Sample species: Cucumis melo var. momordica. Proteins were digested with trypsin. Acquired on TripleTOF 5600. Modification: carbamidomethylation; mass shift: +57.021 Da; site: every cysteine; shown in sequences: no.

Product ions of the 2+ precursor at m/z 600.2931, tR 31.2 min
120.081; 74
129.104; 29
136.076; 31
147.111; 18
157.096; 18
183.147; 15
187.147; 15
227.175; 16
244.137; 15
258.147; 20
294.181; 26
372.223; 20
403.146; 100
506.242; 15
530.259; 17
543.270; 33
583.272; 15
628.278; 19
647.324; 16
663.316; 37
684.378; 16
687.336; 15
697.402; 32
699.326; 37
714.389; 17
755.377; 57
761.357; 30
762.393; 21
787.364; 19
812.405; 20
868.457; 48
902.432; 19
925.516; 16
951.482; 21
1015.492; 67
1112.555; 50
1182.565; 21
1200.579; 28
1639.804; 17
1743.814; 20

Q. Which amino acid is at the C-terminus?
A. Lysine (K)

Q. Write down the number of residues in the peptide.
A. Number of residues: 10.

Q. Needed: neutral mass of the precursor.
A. (m/z − 1.00728) × 2 = 1198.572 Da.

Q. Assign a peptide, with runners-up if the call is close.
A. SPM(ox)LFNEAFK, probability 99%

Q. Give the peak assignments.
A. 120.081 (F immonium), 129.104 (y(1)-H2O), 147.111 (y(1)), 157.096 (a(2)), 294.181 (y(2)), 755.377 (y(6)), 868.457 (y(7)), 1015.492 (y(8)), 1112.555 (y(9))

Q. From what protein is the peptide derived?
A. shikimate dehydrogenase (NADP(+)) (E6C27_scaffold243G004420, A0A5A7TS71), residues 368 to 377 (not unique: other genes encoding it, 1).